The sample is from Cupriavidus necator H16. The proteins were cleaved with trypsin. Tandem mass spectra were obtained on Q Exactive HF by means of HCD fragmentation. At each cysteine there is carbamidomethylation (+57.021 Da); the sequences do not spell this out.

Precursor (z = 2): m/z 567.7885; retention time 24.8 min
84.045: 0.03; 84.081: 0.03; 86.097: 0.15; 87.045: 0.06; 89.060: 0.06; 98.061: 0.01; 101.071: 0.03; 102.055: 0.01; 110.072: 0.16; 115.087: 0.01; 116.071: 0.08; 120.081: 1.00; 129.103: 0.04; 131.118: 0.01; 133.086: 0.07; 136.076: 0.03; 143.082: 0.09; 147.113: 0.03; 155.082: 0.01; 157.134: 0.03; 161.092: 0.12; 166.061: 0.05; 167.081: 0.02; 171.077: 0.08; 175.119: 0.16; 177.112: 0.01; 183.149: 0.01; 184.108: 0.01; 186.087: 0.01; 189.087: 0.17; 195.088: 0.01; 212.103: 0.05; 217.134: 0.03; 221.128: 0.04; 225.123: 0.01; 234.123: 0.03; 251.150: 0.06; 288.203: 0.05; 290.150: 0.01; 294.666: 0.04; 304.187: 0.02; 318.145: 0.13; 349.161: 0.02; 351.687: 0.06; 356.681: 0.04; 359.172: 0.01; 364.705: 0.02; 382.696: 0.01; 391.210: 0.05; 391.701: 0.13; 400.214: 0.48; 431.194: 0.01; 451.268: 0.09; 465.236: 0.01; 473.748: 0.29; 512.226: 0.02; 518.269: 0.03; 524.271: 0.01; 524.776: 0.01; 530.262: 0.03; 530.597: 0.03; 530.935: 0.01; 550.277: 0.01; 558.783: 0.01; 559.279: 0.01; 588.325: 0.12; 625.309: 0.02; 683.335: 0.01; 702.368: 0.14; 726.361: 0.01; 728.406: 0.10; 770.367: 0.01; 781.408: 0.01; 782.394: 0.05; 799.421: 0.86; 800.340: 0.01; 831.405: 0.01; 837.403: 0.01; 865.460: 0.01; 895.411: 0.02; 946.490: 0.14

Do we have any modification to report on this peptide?
Negative.

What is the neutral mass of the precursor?
Subtract 1.00728 from the m/z and multiply the result by 2: 1133.562 Da.

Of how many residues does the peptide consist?
It has 9 residues.

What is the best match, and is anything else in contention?
STFPNHYIR 99%

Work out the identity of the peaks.
120.081	Imm-F
799.421	y6
400.214	y6++
473.748	y7++
189.087	b2
110.072	Imm-H
175.119	y1
86.097	Imm-L/I
946.490	y7
702.368	y5
318.145	b3-H2O
391.701	y6-NH3++
161.092	a2
588.325	y4
451.268	y3
171.077	b2-H2O
351.687	y5++
212.103	int PN
288.203	y2
782.394	y6-NH3
294.666	y4++
136.076	Imm-Y
349.161	int PNH
625.309	int PNHYI
512.226	int PNHY
184.108	int PN-CO
465.236	y7-NH3++
559.279	prec-NH3++
524.776	y8++ 13C
524.271	y8++
359.172	int FPN
558.783	prec-H2O++

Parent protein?
Ribulose bisphosphate carboxylase small subunit, plasmid (cbbS, Q59102), residues 73 to 81 (other genes whose proteins hold it: 1).

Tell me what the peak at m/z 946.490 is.
What appears at m/z 946.490 is y7, namely the last 7 residues (FPNHYIR), charge 1+.

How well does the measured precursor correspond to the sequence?
Theory gives m/z 567.7882; the error is then +0.6 ppm.